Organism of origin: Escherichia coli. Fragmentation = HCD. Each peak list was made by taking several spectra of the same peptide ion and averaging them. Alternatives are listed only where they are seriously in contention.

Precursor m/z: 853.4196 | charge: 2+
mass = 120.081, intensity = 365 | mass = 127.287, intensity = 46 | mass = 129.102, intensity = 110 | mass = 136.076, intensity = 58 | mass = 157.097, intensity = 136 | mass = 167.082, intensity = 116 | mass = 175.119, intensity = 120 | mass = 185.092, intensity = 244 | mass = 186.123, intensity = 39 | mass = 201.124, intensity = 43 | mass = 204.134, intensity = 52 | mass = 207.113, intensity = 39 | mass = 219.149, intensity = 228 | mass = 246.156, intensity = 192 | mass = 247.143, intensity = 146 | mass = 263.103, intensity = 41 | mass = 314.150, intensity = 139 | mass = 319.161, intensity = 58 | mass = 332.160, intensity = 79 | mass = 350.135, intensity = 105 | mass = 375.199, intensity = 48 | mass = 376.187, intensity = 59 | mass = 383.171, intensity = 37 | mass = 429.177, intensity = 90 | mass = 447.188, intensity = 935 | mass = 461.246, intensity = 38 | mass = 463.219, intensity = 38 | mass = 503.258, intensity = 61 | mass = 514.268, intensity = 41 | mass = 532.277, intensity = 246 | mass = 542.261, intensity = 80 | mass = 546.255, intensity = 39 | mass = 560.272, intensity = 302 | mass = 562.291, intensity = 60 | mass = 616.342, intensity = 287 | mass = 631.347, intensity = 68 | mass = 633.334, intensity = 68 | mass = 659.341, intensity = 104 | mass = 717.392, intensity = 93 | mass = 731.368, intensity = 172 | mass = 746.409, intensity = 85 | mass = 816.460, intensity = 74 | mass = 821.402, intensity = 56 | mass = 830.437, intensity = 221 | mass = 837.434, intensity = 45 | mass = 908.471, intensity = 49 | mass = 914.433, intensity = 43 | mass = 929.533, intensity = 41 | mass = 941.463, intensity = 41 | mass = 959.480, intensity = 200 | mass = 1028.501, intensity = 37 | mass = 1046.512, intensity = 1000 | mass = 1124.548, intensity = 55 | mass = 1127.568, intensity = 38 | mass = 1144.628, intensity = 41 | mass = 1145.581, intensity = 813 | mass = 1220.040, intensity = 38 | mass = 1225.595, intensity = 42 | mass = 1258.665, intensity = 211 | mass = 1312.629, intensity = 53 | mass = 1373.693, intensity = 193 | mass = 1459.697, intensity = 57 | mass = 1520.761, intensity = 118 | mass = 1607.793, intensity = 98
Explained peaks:
mz,ion
204.13,y2
319.16,y3
837.43,y7
908.47,y8
1124.55,y10
1225.60,y11
1312.63,y12
1459.70,y13
247.14,b2
129.10,y1-H2O
186.12,y2-H2O
219.15,a2
120.08,F immonium
136.08,Y immonium
Call: FVFSTSEAYLIEN(deam)GK (0.99)
Mods: deamidation on N13
Formula: C79H116N16O26
Calculated monoisotopic mass: 1704.8247 Da
Bond coverage: 8 of 14
Protein: Metalloprotease TldD (tldD, P0AGG8)
Protein positions: 403-417
Organism: Escherichia coli